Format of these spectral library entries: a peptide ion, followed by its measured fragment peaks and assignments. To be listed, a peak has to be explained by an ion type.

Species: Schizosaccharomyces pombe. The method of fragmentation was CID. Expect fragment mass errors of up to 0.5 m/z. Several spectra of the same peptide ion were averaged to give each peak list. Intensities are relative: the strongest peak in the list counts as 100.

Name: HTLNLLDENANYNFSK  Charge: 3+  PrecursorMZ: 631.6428
346.7	11	b6^2
381.3	12	y3
495.4	26	y4
526.0	13	b9^2
561.5	100	b10^2
579.4	33	b5
601.5	27	y10^2
618.4	24	b11^2
658.3	27	y5
692.4	40	b6
700.1	43	b12^2
772.4	64	y6
773.4	18	y6+i
807.4	20	b7
830.7	45	b14^2
843.5	22	y7
936.5	10	b8
957.5	12	y8
Match confidence: high, 99%

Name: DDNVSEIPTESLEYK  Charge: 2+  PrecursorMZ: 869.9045
416.2	4	a4
444.2	6	b4
531.2	2	b5
639.4	4	y5
642.2	8	b6-18
660.3	7	b6
756.4	25	b7-17
773.3	34	b7
774.4	1	b7+i
851.5	4	y7-18
966.5	100	y8
967.5	2	y8+i
1079.6	31	y9
1080.6	3	y9+i
1100.4	4	b10
1208.6	5	y10
1295.6	31	y11
1429.7	4	b13
1592.7	3	b14
Match confidence: high, 99%

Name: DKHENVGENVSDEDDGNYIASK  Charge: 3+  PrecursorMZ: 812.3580
305.2	17	y3
418.3	25	y4
561.7	20	b10^2
581.5	32	y5
624.3	23	b5
657.4	23	y12^2
663.2	89	b12^2
706.7	50	y13^2
723.5	44	b6
724.4	21	b6+i
752.5	21	y7
780.5	40	b7
842.6	30	b15^2
867.3	36	y8
871.0	24	b16^2
909.5	51	b8
928.1	84	b17^2
982.5	100	y9
983.6	31	y9+i
1023.4	19	b9
1066.4	42	b19^2
1101.8	42	b20^2
1111.5	53	y10
1226.5	63	y11
Match confidence: high, 99%

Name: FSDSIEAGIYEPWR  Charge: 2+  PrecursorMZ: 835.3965
458.2	45	y3
459.4	5	y3+i
550.2	5	b5
587.4	51	y4
588.4	6	y4+i
679.3	6	b6
732.3	11	b7-18 or y5-18
750.3	100	y5 or b7
863.4	16	y6
902.3	16	b9-18
920.5	90	y7
921.4	20	y7+i
991.5	39	y8
992.5	12	y8+i
1083.5	17	b10
1084.4	6	b10+i
1120.5	61	y9
1121.6	19	y9+i
1194.6	14	b11-18
1212.5	25	b11
1213.5	5	b11+i
1233.6	7	y10
Match confidence: high, 99%

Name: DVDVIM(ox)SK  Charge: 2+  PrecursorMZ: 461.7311
187.1	24	a2
215.1	20	b2
330.1	10	b3
381.3	10	y3
395.3	18	y7-18^2
429.1	23	b4
430.2	7	b4+i
452.4	61	precursor-18^2
494.2	40	y4
593.4	13	y5
690.3	3	y6-18
708.3	100	y6
709.4	9	y6+i
Match confidence: fairly high, 95%